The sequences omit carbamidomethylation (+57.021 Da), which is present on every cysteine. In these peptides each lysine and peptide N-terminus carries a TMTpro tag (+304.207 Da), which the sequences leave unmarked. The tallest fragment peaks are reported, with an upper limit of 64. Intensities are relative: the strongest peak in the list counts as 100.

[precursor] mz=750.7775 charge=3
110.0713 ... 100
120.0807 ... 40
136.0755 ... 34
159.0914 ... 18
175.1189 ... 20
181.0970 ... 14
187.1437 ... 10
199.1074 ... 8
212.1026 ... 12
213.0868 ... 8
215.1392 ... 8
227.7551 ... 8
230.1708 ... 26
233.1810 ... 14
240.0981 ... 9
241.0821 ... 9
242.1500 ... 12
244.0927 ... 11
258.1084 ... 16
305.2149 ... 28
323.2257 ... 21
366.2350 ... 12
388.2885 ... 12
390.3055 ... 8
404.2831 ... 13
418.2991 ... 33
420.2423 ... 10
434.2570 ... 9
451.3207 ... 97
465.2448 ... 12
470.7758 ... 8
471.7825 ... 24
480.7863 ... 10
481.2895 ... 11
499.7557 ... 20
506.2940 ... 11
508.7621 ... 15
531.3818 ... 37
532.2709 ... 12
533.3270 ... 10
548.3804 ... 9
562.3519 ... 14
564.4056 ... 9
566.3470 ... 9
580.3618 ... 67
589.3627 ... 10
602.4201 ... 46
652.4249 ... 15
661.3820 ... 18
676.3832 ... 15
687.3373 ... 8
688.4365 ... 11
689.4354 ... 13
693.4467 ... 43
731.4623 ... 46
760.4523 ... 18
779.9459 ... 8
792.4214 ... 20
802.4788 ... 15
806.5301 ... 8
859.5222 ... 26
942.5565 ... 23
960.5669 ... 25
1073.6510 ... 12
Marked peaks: 451.3207 y1 +K, 580.3618 y2 +E, 693.4467 y3 +I, 806.5301 y4 +L, 418.2991 b1 +L, 531.3818 b2 +I, 602.4201 b3 +A, 731.4623 b4 +E, 859.5222 b5 +Q, 960.5669 b6 +T, 1073.6510 b7 +L, 562.3519 y2-H2O, 942.5565 b6-H2O, 390.3055 a1, 305.2149 intact tag
Peptide candidates:
1. LIAEQTLQENLIEK	99%
Share of listed intensity explained: 40%
Precursor neutral mass: 2249.311 Da
Residues whose order the peaks leave open: Q8-N10

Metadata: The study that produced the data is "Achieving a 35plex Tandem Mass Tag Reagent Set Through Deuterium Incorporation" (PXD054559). Origin (species): Homo sapiens. Sample details: material: cells. Digestion enzyme: trypsin. Fragmentation | HCD.